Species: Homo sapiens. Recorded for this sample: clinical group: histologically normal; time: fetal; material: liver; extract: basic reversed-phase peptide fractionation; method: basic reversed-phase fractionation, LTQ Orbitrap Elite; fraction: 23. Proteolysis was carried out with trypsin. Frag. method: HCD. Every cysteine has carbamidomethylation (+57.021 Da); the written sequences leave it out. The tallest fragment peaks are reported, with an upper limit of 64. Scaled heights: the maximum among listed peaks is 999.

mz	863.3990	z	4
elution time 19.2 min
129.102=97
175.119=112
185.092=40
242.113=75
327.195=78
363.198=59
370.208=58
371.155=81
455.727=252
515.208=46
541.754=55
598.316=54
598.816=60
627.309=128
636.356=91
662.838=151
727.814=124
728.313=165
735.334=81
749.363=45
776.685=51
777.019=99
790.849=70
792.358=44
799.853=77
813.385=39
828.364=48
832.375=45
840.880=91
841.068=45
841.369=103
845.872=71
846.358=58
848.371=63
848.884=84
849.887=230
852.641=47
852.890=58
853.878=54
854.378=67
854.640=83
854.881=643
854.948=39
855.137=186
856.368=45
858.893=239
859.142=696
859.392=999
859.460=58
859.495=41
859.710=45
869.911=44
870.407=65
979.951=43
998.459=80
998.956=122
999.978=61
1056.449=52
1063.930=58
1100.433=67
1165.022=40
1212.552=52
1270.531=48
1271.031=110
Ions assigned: 175.119 y1; 327.195 y5(2+); 455.727 b7(2+); 598.316 y10(2+); 598.816 y10(2+)+i; 636.356 y5-NH3; 662.838 y11(2+); 727.814 b12(2+); 728.313 b12(2+)+i; 792.358 y27(4+); 813.385 y14(2+); 858.893 prec-H2O(4+); 859.142 prec-NH3(4+); 859.392 prec-NH3(4+)+i; 870.407 y15(2+)
Candidate: QRQPREDGNEEDKENQ[+0.9840]GDETQGQQPPQRR - very weak, 35%; or QRQPREDGN[+0.9840]EEDKENQGDETQGQQPPQRR - very weak, 25%; or QRQPREDGNEEDKEN[+0.9840]QGDETQGQQPPQRR - very weak, 20%; or anything else - very weak, 20%
Measured neutral mass: 3449.567 Da